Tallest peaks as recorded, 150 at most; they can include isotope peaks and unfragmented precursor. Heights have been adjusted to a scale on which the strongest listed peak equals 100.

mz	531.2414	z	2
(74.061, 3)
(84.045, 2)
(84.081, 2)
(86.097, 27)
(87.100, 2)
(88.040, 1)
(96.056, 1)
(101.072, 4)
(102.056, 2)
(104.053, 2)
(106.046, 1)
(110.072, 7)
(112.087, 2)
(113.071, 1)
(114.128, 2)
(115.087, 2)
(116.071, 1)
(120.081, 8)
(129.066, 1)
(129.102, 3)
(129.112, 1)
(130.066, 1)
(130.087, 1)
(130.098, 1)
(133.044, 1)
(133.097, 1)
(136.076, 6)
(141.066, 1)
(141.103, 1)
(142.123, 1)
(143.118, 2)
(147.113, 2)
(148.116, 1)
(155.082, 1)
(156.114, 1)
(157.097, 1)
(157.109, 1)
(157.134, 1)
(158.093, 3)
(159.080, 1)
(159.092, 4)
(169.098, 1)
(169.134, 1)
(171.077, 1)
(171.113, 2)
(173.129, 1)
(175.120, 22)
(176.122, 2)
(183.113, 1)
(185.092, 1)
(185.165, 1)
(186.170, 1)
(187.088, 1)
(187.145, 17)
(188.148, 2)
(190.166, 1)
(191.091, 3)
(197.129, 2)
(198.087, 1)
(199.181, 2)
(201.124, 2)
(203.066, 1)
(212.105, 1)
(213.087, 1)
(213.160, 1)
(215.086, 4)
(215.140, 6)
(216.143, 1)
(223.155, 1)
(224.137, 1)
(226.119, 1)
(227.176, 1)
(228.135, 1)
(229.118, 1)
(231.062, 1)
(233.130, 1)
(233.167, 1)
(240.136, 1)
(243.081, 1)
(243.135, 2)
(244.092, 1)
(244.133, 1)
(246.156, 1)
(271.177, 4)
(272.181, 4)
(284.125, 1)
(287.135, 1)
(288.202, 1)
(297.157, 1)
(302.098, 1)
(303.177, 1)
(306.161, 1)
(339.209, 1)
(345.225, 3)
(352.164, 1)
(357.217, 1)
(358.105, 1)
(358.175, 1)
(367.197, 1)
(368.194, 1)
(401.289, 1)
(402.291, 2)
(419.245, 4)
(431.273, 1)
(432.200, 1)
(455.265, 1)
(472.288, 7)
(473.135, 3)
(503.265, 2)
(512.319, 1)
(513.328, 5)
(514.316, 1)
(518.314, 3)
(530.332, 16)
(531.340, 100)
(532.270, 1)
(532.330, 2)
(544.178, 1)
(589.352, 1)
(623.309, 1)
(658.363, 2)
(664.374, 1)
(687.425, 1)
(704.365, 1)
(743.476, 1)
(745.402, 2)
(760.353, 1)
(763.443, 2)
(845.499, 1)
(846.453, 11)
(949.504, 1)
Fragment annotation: 175.120 -> y1 +R, 306.161 -> y2 +M, 419.245 -> y3 +I, 518.314 -> y4 +V, 589.352 -> y5 +A, 243.081 -> b2 +C(pyrocam)V, 358.105 -> b3 +D, 473.135 -> b4 +D, 544.178 -> b5 +A, 157.109 -> y1-H2O, 158.093 -> y1-NH3, 215.086 -> a2, 302.098 -> int(DDA), 86.097 -> immonium L/I, 88.040 -> immonium D, 104.053 -> immonium M, 112.087 -> immonium R-NH3, 87.100 -> immonium L/I M+1, 176.122 -> y1 M+1
Matches:
1) C(pyrocam)VDDAVIMR	0.75
2) anything else	0.25

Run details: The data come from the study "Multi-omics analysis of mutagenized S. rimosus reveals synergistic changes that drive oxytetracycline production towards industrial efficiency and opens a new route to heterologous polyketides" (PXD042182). This sample is of Streptomyces rimosus subsp. rimosus origin. Digestion was done with trypsin. Spectra were acquired on Q Exactive HF. These are deconvoluted peaks, so an ion of higher charge, the precursor included, can appear at its 1+ m/z.